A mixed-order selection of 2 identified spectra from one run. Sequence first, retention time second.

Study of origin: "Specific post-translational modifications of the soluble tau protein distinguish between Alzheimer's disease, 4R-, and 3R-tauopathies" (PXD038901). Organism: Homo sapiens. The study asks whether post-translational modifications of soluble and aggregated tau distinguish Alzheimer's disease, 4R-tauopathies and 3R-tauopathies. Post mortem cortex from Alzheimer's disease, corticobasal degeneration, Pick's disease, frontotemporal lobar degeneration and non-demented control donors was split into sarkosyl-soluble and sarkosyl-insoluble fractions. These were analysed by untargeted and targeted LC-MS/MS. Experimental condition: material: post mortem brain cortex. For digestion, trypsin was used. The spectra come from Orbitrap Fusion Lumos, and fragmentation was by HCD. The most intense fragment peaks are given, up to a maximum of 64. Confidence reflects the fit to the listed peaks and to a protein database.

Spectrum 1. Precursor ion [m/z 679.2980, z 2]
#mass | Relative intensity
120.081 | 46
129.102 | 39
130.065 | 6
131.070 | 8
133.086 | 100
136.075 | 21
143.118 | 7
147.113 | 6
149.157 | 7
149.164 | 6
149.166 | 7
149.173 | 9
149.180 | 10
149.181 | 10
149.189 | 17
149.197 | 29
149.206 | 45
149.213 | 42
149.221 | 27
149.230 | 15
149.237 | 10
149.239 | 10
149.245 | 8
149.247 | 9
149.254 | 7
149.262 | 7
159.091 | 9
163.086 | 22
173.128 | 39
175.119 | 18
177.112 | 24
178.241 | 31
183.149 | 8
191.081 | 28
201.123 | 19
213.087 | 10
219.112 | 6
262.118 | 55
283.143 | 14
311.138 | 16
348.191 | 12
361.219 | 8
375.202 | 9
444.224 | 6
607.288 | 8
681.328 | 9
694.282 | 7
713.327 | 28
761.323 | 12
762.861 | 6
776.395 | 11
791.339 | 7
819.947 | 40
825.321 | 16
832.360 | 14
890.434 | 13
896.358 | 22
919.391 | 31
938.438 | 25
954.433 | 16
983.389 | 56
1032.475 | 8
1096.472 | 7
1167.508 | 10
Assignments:
120.081  Imm-F
163.086  a1
175.119  y1
191.081  b1
262.118  b2
375.202  b3
444.224  b4-H2O
694.282  y5
761.323  b7-H2O
825.321  y6
832.360  y7-CH4SO
896.358  y7
919.391  y8-CH4SO
983.389  y8
1032.475  y9-CH4SO
1096.472  y9
1167.508  y10
Peptide matches:
#1 [Carbamyl]-FALSAMDM[Oxidation]EQR (confidence 85%)
tR = 47.0 min

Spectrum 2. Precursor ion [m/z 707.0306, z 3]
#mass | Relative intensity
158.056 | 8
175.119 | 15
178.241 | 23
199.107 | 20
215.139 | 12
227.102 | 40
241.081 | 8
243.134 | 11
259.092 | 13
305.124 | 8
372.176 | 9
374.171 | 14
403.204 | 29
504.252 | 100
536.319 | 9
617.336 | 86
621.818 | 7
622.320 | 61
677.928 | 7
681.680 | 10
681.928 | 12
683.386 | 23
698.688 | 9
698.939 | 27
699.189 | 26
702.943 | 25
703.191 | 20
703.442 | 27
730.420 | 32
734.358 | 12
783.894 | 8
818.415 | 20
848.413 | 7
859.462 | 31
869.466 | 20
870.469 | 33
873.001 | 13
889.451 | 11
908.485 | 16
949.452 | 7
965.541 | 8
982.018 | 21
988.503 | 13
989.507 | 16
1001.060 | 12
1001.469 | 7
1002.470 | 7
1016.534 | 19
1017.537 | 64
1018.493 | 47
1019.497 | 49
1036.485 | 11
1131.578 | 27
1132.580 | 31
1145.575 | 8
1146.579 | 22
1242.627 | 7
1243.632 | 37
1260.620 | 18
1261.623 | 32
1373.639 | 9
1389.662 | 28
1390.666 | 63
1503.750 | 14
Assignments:
158.056  b1
175.119  y1
305.124  b2
372.176  internal ELE
403.204  y3
504.252  y4
617.336  y5
730.420  y6
859.462  y7
889.451  b7
988.503  y8
1001.469  b8-NH3
1002.470  b8-NH3+i
1018.493  b8
1019.497  b8+i
1131.578  b9
1132.580  b9+i
1260.620  b10
1389.662  b11
Peptide matches:
#1 [Carbamyl]-NFSLRLDELEELLTNNR (confidence 85%)
tR = 57.0 min